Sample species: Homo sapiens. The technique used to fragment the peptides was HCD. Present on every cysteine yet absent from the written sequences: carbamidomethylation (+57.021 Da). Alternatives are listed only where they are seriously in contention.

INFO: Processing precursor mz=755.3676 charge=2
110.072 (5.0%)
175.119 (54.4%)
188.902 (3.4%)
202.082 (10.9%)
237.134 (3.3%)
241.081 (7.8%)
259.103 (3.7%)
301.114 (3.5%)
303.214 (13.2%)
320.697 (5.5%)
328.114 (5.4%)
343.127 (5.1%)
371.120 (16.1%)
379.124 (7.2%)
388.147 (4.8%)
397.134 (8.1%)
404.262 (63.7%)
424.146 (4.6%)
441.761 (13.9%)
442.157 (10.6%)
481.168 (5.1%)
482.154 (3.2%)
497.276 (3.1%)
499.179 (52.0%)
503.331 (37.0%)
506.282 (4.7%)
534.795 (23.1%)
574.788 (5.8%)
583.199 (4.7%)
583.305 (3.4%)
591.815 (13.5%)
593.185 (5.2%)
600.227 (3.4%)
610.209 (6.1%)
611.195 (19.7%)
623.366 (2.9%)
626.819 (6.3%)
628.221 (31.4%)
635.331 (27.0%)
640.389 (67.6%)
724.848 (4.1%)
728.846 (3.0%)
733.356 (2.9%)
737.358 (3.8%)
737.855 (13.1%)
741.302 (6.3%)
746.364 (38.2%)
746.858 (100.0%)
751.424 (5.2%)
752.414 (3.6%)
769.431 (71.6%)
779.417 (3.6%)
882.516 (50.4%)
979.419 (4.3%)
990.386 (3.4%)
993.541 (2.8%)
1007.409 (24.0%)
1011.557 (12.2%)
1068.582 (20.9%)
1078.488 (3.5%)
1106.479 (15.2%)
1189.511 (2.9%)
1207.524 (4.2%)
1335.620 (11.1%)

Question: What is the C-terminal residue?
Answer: Arginine, written R.

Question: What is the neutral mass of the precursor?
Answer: With 1.00728 as the proton mass, (m/z − 1.00728) × 2 = 1508.721 Da.

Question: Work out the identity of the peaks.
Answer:
m/z 110.072: imm(H)
m/z 175.119: y1
m/z 202.082: int(SN)
m/z 237.134: int(HV)
m/z 241.081: b2
m/z 259.103: int(SNG)
m/z 301.114: int(NGE)
m/z 303.214: y2
m/z 328.114: b3
m/z 388.147: int(ESNG)
m/z 404.262: y3
m/z 424.146: b4-H2O
m/z 441.761: y7++
m/z 442.157: b4
m/z 481.168: b5-H2O
m/z 482.154: b5-NH3
m/z 497.276: y8-H2O++
m/z 499.179: b5
m/z 503.331: y4
m/z 506.282: y8++
m/z 534.795: y9++
m/z 583.305: y10-NH3++
m/z 591.815: y10++
m/z 600.227: a6
m/z 610.209: b6-H2O
m/z 611.195: b6-NH3
m/z 623.366: y5-NH3
m/z 626.819: y11-NH3++
m/z 628.221: b6
m/z 635.331: y11++
m/z 640.389: y5
m/z 741.302: b7
m/z 746.364: precursor-H2O++
m/z 746.858: precursor-NH3++
m/z 751.424: y6-H2O
m/z 769.431: y6
m/z 882.516: y7
m/z 990.386: b9-NH3
m/z 993.541: y8-H2O
m/z 1007.409: b9
m/z 1011.557: y8
m/z 1068.582: y9
m/z 1078.488: a10
m/z 1106.479: b10
m/z 1189.511: b11-H2O
m/z 1207.524: b11
m/z 1335.620: b12

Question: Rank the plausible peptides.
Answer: (pyro)-QESNGEIEHVTKR, probability 99%

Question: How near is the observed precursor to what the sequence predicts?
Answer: m/z calculated: 755.3682. Resulting error: -0.9 ppm.

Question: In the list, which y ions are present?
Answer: y1, y2, y3, y4, y5, y6, y7, y8, y9, y10 and y11.

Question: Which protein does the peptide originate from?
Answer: Condensin-2 complex subunit D3 (NCAPD3, P42695), residues 1399 to 1411.

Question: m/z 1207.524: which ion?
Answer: Ion b11 is the peak at m/z 1207.524: the first 11 residues (QESNGEIEHVT), charge 1+.